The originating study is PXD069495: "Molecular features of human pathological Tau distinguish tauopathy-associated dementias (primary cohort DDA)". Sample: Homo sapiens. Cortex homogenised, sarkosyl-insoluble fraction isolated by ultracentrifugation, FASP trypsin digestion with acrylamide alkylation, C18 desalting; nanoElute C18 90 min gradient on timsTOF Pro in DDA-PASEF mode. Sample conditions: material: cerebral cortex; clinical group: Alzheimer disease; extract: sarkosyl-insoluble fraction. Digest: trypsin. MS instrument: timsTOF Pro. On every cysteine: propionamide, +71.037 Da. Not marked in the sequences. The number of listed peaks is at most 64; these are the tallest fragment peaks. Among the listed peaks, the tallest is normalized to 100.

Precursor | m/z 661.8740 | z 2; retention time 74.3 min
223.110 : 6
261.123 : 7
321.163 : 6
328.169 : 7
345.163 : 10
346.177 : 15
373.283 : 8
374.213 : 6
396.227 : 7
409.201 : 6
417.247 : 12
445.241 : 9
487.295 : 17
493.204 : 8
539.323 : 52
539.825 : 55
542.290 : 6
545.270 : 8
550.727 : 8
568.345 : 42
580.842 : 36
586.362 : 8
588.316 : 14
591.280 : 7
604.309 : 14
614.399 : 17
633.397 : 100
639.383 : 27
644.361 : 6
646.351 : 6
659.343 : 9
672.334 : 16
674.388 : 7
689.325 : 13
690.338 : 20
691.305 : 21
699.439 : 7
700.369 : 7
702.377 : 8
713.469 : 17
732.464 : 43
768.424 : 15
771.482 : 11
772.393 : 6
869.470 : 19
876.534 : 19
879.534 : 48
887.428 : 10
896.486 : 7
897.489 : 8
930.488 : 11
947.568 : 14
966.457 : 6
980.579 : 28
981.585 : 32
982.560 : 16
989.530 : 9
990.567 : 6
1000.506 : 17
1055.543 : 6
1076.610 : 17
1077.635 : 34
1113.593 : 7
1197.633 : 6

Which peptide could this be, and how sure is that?
1) SGTPTFVPYLIK | 99%

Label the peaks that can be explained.
346.177 -> PTF internal; 373.283 -> y3; 487.295 -> PYLI internal; 539.323 -> y9^2; 539.825 -> y9^2 M+1; 580.842 -> y10-18^2; 591.280 -> b6; 633.397 -> y5; 672.334 -> b7-18; 690.338 -> b7; 732.464 -> y6; 879.534 -> y7; 980.579 -> y8; 981.585 -> y8 M+1; 1077.635 -> y9

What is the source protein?
Neuronal cell adhesion molecule (NRCAM, Q92823), residues 809 to 820.

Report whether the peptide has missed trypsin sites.
None present.